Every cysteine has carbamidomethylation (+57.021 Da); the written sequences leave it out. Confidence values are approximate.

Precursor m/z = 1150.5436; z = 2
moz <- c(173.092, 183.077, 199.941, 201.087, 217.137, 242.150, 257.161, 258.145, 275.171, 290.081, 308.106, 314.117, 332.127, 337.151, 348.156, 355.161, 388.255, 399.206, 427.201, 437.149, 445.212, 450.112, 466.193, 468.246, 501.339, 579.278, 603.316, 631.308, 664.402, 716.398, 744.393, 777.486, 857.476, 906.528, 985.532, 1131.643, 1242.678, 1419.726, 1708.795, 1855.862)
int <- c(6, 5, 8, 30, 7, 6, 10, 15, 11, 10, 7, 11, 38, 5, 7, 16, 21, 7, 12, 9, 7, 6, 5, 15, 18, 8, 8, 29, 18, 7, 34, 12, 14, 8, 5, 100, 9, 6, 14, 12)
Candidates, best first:
#1 EAMIFCECQPGAELYIIQK | 0.99
Chemical formula: C101H158N24O31S3
Error: +1.7 ppm
Share of listed intensity explained: 80%
Cleavages seen: 12 of 18
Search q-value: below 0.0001
Protein match: Cyclic nucleotide-binding domain protein (FUT82_03975, A0A0B7GWG4)
Protein positions: 202-220
Precursor neutral mass: 2299.073 Da
Stretches of unproven order: E1-A2, C6-E7, C8-Q9, P10-A12, Q18-K19
Marked peaks: 173.092: a2+ | 183.077: b2-H2O+ | 201.087: b2+ | 242.150: int(IQ) | 257.161: y2-H2O+ | 258.145: y2-NH3+ | 275.171: y2+ | 290.081: int(CE) | 308.106: int(FC) | 314.117: b3-H2O+ | 332.127: b3+ | 355.161: int(PGAE) | 388.255: y3+ | 427.201: b4-H2O+ | 437.149: int(FCE) | 445.212: b4+ | 450.112: int(CEC) | 468.246: int(PGAEL) | 501.339: y4+ | 631.308: int(PGAELY) | 664.402: y5+ | 777.486: y6+ | 906.528: y7+ | 1131.643: y10+ | 1242.678: y11-NH3+ | 1419.726: y12+ | 1708.795: y14+ | 1855.862: y15+

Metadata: Sample details: organism: Treponema phagedenis; material: cell pellet. The proteins were cleaved with trypsin. Run on Q Exactive.